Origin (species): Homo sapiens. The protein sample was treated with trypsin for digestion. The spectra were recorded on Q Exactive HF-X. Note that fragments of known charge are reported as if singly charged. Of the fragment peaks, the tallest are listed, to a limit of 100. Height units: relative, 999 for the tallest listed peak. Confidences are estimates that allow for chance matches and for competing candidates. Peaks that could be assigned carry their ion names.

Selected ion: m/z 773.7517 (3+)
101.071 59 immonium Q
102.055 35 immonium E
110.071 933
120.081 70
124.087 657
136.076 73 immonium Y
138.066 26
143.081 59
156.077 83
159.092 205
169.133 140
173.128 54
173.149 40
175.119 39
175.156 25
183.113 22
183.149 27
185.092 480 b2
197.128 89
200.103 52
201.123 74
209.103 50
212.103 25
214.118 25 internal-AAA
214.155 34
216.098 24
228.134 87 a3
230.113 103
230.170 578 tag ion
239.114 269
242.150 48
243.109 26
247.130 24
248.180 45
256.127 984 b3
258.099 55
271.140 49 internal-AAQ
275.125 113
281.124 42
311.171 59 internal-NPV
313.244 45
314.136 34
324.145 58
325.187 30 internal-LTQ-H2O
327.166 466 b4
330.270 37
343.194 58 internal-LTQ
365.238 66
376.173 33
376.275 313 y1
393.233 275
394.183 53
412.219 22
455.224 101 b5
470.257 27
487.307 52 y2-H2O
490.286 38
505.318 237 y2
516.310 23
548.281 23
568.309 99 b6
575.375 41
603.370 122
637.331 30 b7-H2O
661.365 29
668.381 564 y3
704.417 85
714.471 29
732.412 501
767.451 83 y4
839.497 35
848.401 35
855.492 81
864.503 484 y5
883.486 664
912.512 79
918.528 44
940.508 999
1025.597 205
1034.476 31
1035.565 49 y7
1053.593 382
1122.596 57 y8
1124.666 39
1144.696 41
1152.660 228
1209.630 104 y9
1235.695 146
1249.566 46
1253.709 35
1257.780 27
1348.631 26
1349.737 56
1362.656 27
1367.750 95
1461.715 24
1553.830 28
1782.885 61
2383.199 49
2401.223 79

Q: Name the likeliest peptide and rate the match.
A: [Acetyl]-AAAAQLSLTQLSSGNPVYEK[TMT6plex]
Match probability: 99%